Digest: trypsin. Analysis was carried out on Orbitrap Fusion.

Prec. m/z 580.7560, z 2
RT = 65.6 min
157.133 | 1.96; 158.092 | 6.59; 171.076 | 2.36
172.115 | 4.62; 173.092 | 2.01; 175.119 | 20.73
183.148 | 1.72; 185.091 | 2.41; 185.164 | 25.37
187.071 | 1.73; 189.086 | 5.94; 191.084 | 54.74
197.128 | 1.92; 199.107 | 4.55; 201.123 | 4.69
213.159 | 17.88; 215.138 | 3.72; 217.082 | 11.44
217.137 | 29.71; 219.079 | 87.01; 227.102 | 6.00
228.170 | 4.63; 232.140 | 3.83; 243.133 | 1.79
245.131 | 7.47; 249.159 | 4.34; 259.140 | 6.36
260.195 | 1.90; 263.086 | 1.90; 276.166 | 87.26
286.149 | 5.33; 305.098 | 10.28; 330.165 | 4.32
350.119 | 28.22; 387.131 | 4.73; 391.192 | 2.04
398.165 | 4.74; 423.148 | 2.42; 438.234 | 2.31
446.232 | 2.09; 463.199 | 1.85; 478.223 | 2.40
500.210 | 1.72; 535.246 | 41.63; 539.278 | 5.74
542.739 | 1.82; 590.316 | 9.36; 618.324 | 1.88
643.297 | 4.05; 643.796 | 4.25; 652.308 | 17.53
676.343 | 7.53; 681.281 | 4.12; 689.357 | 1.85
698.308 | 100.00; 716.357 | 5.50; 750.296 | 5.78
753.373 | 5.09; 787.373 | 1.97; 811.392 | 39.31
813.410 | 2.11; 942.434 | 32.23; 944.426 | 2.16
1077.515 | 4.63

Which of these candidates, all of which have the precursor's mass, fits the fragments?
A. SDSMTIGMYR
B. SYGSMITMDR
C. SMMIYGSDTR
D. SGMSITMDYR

C fits best. Ion matches (b and y): 1 for A, 1 for B, 11 for C and 1 for D.

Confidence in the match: 99%
Fragment ions: 175.119 (y1+); 276.166 (y2+); 391.192 (y3+); 478.223 (y4+); 535.246 (y5+); 698.308 (y6+); 811.392 (y7+); 942.434 (y8+); 219.079 (b2+); 350.119 (b3+); 463.199 (b4+); 158.092 (y1-NH3+); 259.140 (y2-NH3+); 681.281 (y6-NH3+); 191.084 (a2+); 189.086 (int DT-CO); 217.082 (int DT); 217.137 (int MI-CO); 245.131 (int MI); 263.086 (int MM); 423.148 (int YGSD)
Probably co-isolated: VLVKPEC(+57.02)LQHTGSFK [z=3] - 213.159 (b2+); 438.234 (y4+); 539.278 (y5+); 676.343 (y6+); 1077.515 (y9+)